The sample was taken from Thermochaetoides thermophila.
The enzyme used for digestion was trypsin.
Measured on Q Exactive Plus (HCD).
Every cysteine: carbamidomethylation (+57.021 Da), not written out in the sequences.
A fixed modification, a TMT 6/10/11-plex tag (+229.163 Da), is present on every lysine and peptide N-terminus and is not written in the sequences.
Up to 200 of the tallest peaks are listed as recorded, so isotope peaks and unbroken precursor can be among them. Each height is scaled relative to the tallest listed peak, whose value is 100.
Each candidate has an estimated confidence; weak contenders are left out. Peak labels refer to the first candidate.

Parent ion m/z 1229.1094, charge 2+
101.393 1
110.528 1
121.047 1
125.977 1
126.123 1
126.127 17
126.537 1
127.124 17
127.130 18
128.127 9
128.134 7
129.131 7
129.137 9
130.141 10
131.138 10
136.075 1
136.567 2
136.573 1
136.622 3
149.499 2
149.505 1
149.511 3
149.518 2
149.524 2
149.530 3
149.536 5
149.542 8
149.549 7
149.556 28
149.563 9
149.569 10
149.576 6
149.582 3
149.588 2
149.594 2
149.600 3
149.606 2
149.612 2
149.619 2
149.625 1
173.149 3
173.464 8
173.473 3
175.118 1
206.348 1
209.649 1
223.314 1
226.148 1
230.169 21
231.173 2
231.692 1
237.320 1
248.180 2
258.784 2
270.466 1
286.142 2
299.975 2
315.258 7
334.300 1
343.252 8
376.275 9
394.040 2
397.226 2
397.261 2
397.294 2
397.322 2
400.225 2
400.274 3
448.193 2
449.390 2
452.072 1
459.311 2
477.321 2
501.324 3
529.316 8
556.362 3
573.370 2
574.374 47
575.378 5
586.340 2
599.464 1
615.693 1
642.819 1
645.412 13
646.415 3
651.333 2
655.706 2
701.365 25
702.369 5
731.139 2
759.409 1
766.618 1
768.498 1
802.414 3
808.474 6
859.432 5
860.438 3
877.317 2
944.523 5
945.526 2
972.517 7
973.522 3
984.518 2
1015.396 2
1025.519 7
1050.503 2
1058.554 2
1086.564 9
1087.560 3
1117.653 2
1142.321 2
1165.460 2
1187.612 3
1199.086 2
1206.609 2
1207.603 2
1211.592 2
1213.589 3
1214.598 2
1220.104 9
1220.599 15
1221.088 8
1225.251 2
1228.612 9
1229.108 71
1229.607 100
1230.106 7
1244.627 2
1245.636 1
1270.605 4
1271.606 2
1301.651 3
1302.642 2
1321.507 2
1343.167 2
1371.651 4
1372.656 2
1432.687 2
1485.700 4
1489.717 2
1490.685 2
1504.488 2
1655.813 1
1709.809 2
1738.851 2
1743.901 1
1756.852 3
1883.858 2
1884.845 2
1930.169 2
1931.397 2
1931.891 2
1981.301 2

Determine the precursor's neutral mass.
2456.204 Da, i.e. (m/z − 1.00728) × 2.

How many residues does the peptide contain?
The peptide is 20 residues long.

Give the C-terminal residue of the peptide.
K (lysine).

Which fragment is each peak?
* 376.28 = y1 +K
* 477.32 = y2 +T
* 574.37 = y3 +P
* 645.41 = y4 +A
* 808.47 = y5 +Y
* 1025.52 = y7 +GC
* 1213.59 = y9 +GM
* 1270.61 = y10 +G
* 1371.65 = y11 +T
* 1485.70 = y12 +N
* 1655.81 = y14 +GL
* 1756.85 = y15 +T
* 343.25 = b1 +I
* 400.27 = b2 +G
* 529.32 = b3 +E
* 586.34 = b4 +G
* 701.37 = b5 +D
* 802.41 = b6 +T
* 859.43 = b7 +G
* 972.52 = b8 +L
* 1086.56 = b9 +N
* 1187.61 = b10 +T
* 1244.63 = b11 +G
* 1301.65 = b12 +G
* 1432.69 = b13 +M
* 1489.72 = b14 +G
* 1883.86 = b17 +CYA
* 459.31 = y2-H2O
* 556.36 = y3-H2O
* 1738.85 = y15-H2O
* 315.26 = a1
* 501.32 = a3
* 944.52 = a8
* 1220.10 = p-H2O^2
* 1220.60 = p-NH3^2
* 1229.11 = p^2
* 136.08 = Y immonium
* 230.17 = whole tag
* 126.12 = reporter ion
* 126.13 = reporter ion
* 127.12 = reporter ion
* 127.13 = reporter ion
* 128.13 = reporter ion
* 128.13 = reporter ion
* 129.13 = reporter ion
* 129.14 = reporter ion
* 130.14 = reporter ion
* 131.14 = reporter ion
* 231.17 = whole tag M+1
* 575.38 = y3 M+1
* 646.42 = y4 M+1
* 702.37 = b5 M+1
* 860.44 = b7 M+1
* 945.53 = a8 M+1
* 973.52 = b8 M+1
* 1087.56 = b9 M+1
* 1214.60 = y9 M+1
* 1229.61 = p^2 M+1
* 1230.11 = p^2 M+2
* 1245.64 = b11 M+1
* 1271.61 = y10 M+1
* 1372.66 = y11 M+1

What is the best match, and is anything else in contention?
IGEGDTGLNTGGMGCYAPTK 0.99